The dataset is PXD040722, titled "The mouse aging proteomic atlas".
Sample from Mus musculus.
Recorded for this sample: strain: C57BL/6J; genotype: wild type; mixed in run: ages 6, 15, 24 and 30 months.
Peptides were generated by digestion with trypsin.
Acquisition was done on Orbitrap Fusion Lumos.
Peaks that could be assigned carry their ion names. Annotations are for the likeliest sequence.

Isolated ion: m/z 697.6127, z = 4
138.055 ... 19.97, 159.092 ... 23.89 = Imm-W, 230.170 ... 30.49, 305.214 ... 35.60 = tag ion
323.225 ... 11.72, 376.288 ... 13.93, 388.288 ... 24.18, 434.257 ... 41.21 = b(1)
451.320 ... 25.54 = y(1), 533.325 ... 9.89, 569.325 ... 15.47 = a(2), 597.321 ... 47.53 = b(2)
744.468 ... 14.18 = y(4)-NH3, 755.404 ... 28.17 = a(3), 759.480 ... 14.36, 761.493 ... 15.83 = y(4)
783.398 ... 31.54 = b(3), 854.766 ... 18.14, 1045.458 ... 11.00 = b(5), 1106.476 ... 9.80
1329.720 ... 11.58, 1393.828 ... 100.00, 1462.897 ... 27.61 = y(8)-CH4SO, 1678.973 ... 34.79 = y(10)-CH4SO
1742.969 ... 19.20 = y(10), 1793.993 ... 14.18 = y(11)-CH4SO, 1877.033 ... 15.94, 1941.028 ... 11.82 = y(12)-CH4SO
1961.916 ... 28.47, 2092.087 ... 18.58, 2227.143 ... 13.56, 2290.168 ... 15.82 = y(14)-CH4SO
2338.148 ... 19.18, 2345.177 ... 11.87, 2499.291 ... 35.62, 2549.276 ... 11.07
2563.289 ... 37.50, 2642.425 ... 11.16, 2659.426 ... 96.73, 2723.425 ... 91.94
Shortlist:
- (+304.21)-EYWM(+15.99)DSEGEM(+15.99)K(+304.21)PGRK(+304.21) (0.90)
Modified residues: a TMTpro tag on the N-terminus, oxidation on M4, oxidation on M10, a TMTpro tag on K11 and a TMTpro tag on K15 | Elemental formula: C103[13C]21H194N24[15N]6O37S2 | Explained intensity: 39% | From protein: Activated RNA polymerase II transcriptional coactivator p15 (Sub1, P11031) | Position in protein: 87-101 | Protein's organism: Mus musculus | Residues the ladder does not order: M4-D5, S6-K11, P12-R14